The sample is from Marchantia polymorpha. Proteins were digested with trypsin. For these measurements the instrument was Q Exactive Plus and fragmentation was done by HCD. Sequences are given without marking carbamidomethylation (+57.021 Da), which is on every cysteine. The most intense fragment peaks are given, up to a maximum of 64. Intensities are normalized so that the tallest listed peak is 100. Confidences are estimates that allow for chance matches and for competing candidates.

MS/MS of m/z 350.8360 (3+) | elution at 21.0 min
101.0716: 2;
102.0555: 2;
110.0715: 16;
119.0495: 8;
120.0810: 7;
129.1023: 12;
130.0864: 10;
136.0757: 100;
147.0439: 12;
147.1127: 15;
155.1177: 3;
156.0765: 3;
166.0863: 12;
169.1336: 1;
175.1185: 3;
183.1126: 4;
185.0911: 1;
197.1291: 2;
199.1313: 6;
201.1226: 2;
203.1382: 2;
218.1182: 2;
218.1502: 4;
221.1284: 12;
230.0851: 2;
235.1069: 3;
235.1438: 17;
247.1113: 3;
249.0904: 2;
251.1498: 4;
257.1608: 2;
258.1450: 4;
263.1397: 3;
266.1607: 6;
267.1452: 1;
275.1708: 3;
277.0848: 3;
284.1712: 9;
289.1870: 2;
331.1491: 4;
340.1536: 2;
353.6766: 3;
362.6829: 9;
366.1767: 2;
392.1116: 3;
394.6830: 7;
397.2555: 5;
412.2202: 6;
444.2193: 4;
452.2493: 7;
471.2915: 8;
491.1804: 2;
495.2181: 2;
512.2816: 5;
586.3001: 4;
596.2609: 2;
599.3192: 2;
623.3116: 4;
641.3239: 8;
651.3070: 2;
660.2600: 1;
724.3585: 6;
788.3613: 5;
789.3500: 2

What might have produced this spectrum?
YVM(+15.99)EDLHK (prob. 99%)

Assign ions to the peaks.
m/z 102.06: immonium E
m/z 110.07: immonium H
m/z 129.10: y1-H2O
m/z 130.09: y1-NH3
m/z 136.08: immonium Y
m/z 147.11: y1
m/z 199.13: y3++
m/z 235.14: a2
m/z 247.11: internal VM(+15.99)
m/z 249.09: internal M(+15.99)E-CO
m/z 251.15: internal LH
m/z 263.14: b2
m/z 266.16: y2-H2O
m/z 267.15: y2-NH3
m/z 277.08: internal M(+15.99)E
m/z 284.17: y2
m/z 362.68: y6-CH4SO++
m/z 366.18: internal DLH
m/z 392.11: internal M(+15.99)ED
m/z 394.68: y6++
m/z 397.26: y3
m/z 412.22: y7-CH4SO++
m/z 444.22: y7++
m/z 491.18: internal VM(+15.99)ED
m/z 495.22: internal EDLH
m/z 512.28: y4
m/z 623.31: y5-H2O
m/z 641.32: y5
m/z 724.36: y6-CH4SO
m/z 788.36: y6